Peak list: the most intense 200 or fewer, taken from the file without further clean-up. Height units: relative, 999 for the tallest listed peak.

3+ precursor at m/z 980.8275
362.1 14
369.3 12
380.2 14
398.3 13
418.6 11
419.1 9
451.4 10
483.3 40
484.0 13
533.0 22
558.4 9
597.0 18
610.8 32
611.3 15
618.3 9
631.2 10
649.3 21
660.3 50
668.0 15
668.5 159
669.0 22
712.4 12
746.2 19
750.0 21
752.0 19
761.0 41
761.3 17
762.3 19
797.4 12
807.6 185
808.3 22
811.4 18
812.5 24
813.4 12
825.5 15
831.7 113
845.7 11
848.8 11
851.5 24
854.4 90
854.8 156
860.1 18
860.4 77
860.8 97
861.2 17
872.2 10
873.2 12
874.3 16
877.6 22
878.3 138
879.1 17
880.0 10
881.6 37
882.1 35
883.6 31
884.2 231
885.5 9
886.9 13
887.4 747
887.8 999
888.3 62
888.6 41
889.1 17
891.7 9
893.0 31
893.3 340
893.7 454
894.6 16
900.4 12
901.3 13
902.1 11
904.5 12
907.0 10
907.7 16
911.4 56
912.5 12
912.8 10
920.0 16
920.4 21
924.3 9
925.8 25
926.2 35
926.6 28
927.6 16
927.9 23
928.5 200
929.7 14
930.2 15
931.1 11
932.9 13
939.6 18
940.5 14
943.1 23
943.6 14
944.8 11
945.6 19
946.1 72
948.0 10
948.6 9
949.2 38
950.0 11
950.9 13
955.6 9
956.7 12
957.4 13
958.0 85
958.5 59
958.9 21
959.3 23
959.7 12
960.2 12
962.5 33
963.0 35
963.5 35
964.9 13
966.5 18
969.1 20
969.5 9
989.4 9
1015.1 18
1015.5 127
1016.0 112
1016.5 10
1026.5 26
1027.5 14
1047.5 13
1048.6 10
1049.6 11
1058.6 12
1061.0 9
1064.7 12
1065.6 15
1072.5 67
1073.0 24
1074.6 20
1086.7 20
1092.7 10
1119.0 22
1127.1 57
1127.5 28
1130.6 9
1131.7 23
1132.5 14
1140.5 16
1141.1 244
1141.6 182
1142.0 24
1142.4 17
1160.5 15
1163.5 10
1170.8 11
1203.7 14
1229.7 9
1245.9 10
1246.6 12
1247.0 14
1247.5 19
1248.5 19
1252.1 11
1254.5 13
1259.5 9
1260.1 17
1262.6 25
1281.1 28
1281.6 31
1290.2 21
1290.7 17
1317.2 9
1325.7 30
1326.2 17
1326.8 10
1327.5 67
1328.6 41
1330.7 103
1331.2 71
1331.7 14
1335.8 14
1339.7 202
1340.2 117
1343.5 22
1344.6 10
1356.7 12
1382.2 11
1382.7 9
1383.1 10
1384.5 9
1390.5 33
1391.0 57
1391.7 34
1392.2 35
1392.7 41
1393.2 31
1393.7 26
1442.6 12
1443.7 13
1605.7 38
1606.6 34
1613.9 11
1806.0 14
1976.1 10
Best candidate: (tmtpro)-K(tmtpro)VEVGVDYDWDDGGHPNSVPF [0.99]
Mods: a TMTpro tag on the N-terminus and a TMTpro tag on K1 | Elemental formula: C121[13C]14H196N28[15N]4O41 | Calculated mass: 2939.4587 Da | Protein: Maltodextrin glucosidase (KY5_1495c, A0A291Q4T6) | Species: Streptomyces formicae | Observed mass: 2939.461 Da | Order not shown by the fragments: K1-E3, G5-V6, W10-D11, P16-N17, P20-F21
Annotation:
b3++ 483.3
b4++ 533.0
b6++ 610.8
y6 660.3
b7++ 668.5
b8++ 750.0
b9++ 807.6
b17+++ 831.7
y8 854.4
y15++ or b18+++ 860.8
b19-H2O+++ or b19-NH3+++ 887.8
b19+++ 893.7
y9 911.4
y9 isotope 912.5
b11++ 958.0
b12++ 1015.5
y10 1026.5
y10 isotope 1027.5
b14++ 1072.5
b15++ 1141.1
b18++ 1290.2
y12 1327.5
y12 isotope 1328.6
b19-H2O++ 1330.7
b19++ 1339.7
y14 1605.7
y14 isotope 1606.6

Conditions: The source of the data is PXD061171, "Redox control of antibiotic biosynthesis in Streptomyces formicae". Organism: Streptomyces formicae. Conditions of this sample: material: whole-cell biomass; medium: SFM agar; time: 5 days growth. Protein digestion was performed with trypsin. Fragmentation was carried out by CID, with Orbitrap Eclipse as the instrument. Fragment m/z values are accurate only to about 0.5.